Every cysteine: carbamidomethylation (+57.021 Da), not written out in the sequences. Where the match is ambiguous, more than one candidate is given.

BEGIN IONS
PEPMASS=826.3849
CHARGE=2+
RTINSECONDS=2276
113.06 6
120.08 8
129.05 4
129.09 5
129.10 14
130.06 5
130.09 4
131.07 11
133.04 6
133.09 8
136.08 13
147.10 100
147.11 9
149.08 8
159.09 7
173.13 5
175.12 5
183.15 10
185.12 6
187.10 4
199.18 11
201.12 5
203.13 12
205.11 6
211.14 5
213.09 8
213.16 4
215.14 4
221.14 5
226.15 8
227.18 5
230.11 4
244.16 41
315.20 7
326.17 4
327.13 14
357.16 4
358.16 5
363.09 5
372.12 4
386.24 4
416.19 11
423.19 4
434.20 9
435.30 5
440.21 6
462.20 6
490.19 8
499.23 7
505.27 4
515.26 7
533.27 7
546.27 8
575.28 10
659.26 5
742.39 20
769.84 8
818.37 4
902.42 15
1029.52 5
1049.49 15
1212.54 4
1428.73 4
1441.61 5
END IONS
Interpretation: LPDNYFCPVCAAPK [0.99]
PTMs: only the fixed ones | Monoisotopic mass: 1650.7534 Da | Intensity explained: 43% | Bonds covered: 11 of 13 | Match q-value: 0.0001 | Observed mass: 1650.755 Da | Order not fixed by the main ion series: P8-V9, C10-A11
Peak assignments: y1 at 147.11 | y2 at 244.16 | y3 at 315.20 | y5 at 546.27 | y7 at 742.39 | y8 at 902.42 | y9 at 1049.49 | y10 at 1212.54 | y12 at 1441.61 | y13²⁺ at 769.84 | b2 at 211.14 | b3 at 326.17 | b4 at 440.21 | y1-H2O at 129.10 | y1-NH3 at 130.09 | y2-H2O at 226.15 | b4-NH3 at 423.19 | a2 at 183.15 | int(PDN) at 327.13 | int(CPV) at 357.16 | int(PDNY) at 490.19 | int(PVCAA) at 499.23 | imm. F at 120.08 | imm. C(cam) at 133.04 | imm. Y at 136.08

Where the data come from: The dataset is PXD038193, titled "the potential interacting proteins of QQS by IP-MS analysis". The biological material was derived from Arabidopsis thaliana. Sample conditions: material: anthers; time: flower stage 12-15; genotype: QQS overexpression (35S:QQS-GFP); extract: anti-GFP immunoprecipitation. Peptides were generated by digestion with trypsin. Fragmentation: HCD; instrument: LTQ.